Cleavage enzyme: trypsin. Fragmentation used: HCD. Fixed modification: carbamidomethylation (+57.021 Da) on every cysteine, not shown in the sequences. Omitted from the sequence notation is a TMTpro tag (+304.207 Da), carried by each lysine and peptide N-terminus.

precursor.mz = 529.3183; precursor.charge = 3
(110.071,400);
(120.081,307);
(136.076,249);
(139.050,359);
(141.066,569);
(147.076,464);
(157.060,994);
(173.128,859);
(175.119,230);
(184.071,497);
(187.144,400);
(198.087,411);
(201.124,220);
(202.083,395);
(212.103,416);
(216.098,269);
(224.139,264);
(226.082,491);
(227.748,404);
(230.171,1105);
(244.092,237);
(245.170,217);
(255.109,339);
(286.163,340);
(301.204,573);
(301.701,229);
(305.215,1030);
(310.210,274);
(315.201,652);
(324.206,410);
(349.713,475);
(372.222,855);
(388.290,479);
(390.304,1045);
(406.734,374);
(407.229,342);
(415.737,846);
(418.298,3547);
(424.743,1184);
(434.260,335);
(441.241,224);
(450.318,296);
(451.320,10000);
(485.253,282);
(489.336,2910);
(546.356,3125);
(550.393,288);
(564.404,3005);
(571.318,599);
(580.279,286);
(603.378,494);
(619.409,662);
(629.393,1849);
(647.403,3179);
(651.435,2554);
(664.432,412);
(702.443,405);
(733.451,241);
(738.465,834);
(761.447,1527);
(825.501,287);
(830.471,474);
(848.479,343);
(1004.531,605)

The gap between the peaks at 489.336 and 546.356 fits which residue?
The separation is 57.020, consistent with glycine (G) at residue mass 57.021.

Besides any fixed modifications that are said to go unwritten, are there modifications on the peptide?
No.

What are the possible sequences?
LAGTNSSSLK
Match confidence: 99%

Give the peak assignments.
y1 at 451.320 | b1 at 418.298 | b4 at 647.403 | b3 at 546.356 | y2 at 564.404 | b2 at 489.336 | y3 at 651.435 | b4-H2O at 629.393 | b5 at 761.447 | a1 at 390.304 | intact tag at 305.215 | internal SL-CO at 173.128 | y4 at 738.465 | a4 at 619.409 | b8-H2O at 1004.531 | internal NS-H2O at 184.071 | b6-H2O at 830.471 | internal TN-H2O at 198.087 | internal NS at 202.083 | b6 at 848.479 | y5 at 825.501 | internal TN at 216.098 | a5 at 733.451 | internal SL at 201.124

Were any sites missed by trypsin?
No, none.